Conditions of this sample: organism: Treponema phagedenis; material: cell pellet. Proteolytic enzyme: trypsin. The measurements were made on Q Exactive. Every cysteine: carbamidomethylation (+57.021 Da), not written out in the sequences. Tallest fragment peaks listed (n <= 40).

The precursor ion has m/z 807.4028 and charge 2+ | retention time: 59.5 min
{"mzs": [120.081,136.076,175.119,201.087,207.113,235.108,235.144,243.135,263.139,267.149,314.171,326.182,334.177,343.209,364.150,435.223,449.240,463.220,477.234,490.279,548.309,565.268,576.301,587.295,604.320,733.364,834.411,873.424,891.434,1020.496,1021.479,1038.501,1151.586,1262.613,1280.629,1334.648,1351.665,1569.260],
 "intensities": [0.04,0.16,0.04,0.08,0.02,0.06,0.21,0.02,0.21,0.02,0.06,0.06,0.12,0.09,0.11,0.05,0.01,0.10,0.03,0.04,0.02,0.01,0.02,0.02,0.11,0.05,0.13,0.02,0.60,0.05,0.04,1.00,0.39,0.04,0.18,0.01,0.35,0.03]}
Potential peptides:
- VYAEIFGTENFPAR, probability 99%
Molecular formula: C75H108N18O22
Error: +1.5 ppm
Backbone bonds with an ion: 11 of 13
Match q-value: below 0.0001
Order not shown by the fragments: V1-Y2, P12-A13
Explained peaks: Imm-F at 120.081 | Imm-Y at 136.076 | y1 at 175.119 | internal AE at 201.087 | internal YA-CO at 207.113 | internal YA at 235.108 | a2 at 235.144 | internal EI at 243.135 | b2 at 263.139 | internal AEI at 314.171 | y3-NH3 at 326.182 | b3 at 334.177 | y3 at 343.209 | internal YAE at 364.150 | a4 at 435.223 | b4 at 463.220 | internal YAEI at 477.234 | y4 at 490.279 | a5 at 548.309 | b5 at 576.301 | y5-NH3 at 587.295 | y5 at 604.320 | y6 at 733.364 | y7 at 834.411 | y8-H2O at 873.424 | y8 at 891.434 | y9-H2O at 1020.496 | y9-NH3 at 1021.479 | y9 at 1038.501 | y10 at 1151.586 | y11-H2O at 1262.613 | y11 at 1280.629 | y12-NH3 at 1334.648 | y12 at 1351.665